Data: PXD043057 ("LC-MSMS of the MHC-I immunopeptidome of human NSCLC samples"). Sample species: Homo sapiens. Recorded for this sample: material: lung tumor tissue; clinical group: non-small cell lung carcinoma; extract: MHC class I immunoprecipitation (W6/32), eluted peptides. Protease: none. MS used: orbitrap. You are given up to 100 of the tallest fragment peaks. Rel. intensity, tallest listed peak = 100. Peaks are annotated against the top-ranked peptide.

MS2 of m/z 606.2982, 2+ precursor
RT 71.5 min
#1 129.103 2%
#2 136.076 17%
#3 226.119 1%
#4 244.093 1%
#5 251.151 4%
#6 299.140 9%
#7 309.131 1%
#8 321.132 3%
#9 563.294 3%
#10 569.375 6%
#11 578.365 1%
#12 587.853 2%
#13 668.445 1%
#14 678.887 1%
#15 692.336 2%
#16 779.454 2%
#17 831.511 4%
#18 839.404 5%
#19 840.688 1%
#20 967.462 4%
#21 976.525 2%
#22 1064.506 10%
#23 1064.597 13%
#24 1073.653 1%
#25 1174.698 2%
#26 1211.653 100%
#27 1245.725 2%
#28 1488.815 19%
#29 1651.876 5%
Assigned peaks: 563.29 is y4+ | 692.34 is y5+ | 839.40 is y6+ | 967.46 is y7+ | 1064.51 is y8+ | 136.08 is Y immonium
Potential peptides: {"FPQFEPQRY": 0.99}
Mods: none
Monoisotopic mass: 1210.5771 Da
Mass error: +3.9 ppm
Bonds covered: 5 of 8
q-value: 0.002
Protein match: E3 ubiquitin ligase TRAF3IP2 (TRAF3IP2, O43734)
Protein positions: 245-253
Observed mass: 1210.582 Da
Order taken from the database: P6-Y9